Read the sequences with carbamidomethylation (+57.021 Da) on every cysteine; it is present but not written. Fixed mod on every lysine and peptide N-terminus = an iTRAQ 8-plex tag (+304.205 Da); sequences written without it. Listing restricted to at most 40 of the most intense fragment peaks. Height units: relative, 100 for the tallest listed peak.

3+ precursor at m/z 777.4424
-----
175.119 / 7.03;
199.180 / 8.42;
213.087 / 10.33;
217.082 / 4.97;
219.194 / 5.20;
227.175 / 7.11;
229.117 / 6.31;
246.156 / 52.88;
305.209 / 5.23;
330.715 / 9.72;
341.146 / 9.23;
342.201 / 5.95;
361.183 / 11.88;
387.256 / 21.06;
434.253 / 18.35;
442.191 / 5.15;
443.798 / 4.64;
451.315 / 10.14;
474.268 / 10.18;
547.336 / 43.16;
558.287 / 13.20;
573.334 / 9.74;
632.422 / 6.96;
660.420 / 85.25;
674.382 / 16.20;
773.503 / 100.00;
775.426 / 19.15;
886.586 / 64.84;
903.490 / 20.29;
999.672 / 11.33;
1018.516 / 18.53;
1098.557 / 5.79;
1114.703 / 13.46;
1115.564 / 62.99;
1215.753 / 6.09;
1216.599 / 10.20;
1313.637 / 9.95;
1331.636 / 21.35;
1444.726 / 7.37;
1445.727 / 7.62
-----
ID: ELILLIDTPDQTTVLDAR
Chance of being right: 0.99
Mods: only the fixed ones | Monoisotopic mass: 2329.3047 Da | Mass error: +0.3 ppm | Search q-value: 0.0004 | Precursor neutral mass: 2329.305 Da | Stretches of unproven order: none
Peak assignments:
y1: 175.119
int LI-CO: 199.180
int PD: 213.087
int DT: 217.082
int LI: 227.175
int ID: 229.117
y2: 246.156
int PDQ: 341.146
int LID: 342.201
y3: 361.183
b1: 434.253
int TPDQ: 442.191
y4: 474.268
b2: 547.336
y10 2+: 558.287
y5: 573.334
a3: 632.422
b3: 660.420
y6: 674.382
b4: 773.503
y7: 775.426
b5: 886.586
y8: 903.490
b6: 999.672
y9: 1018.516
y10-NH3: 1098.557
b7: 1114.703
y10: 1115.564
b8: 1215.753
y11: 1216.599
y12-H2O: 1313.637
y12: 1331.636
y13: 1444.726
y13 13C: 1445.727

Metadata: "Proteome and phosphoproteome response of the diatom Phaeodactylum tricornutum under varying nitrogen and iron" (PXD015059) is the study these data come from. The sample analysed here came from Phaeodactylum tricornutum. The sample: material: cells. The peptides come from proteins digested with trypsin. Mass spectrometer used: LTQ Orbitrap Velos.